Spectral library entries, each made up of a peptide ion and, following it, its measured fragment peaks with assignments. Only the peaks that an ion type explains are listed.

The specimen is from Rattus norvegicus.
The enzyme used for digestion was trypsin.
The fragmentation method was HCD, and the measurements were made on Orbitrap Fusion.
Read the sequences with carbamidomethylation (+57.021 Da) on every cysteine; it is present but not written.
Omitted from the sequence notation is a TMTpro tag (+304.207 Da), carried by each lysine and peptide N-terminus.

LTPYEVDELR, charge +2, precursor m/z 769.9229
<peaks>
136.076;491 [imm. Y]
158.092;1604 [y1-NH3]
175.119;6497 [y1]
233.128;1172 [internal PY-CO]
245.077;790 [internal DE]
261.123;945 [internal PY]
271.176;1658 [y2-NH3]
288.203;9446 [y2]
305.214;3401 [cleaved tag]
344.145;648 [internal EVD]
362.171;508 [internal TPY]
390.166;2831 [internal PYE]
390.304;2995 [a1]
399.235;712 [y3-H2O]
417.246;9999 [y3]
418.298;6920 [b1]
489.234;1163 [internal PYEV]
491.213;782 [internal TPYE]
491.351;579 [a2]
501.335;677 [b2-H2O]
515.246;695 [y4-NH3]
519.346;5375 [b2]
532.272;1140 [y4]
604.261;1609 [internal PYEVD]
631.341;3254 [y5]
733.304;511 [internal PYEVDE]
751.468;473 [a4]
760.383;522 [y6]
779.462;1346 [b4]
908.505;2112 [b5]
1020.499;4562 [y8]
1121.547;2015 [y9]
1122.600;1024 [b7]
1251.642;871 [b8]
</peaks>
P(correct): 99%

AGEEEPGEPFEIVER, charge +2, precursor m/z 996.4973
<peaks>
175.119;7656 [y1]
217.134;1682 [internal PF-CO]
245.128;1416 [internal PF]
277.118;775 [internal FE]
284.124;2549 [internal EPG]
287.135;985 [y2-NH3]
304.161;1477 [y2]
305.214;4693 [cleaved tag]
348.256;2871 [a1]
374.171;4751 [internal EPF]
376.251;4921 [b1]
386.203;946 [y3-NH3]
403.230;1022 [y3]
433.273;1522 [b2]
487.255;1510 [internal PFEI]
516.314;5606 [y4]
534.320;1252 [a3]
562.315;3998 [b3]
586.322;799 [internal PFEIV]
645.355;688 [y5]
657.287;873 [internal PGEPFE]
663.362;825 [a4]
691.358;4008 [b4]
792.405;1490 [a5]
820.400;6856 [b5]
872.450;665 [y7-NH3]
889.477;9999 [y7]
987.992;1277 [precursor-NH3 2+]
1103.516;4223 [b8]
1172.593;6886 [y10]
1283.631;731 [y11-H2O]
1301.639;971 [y11]
</peaks>
P(correct): 99%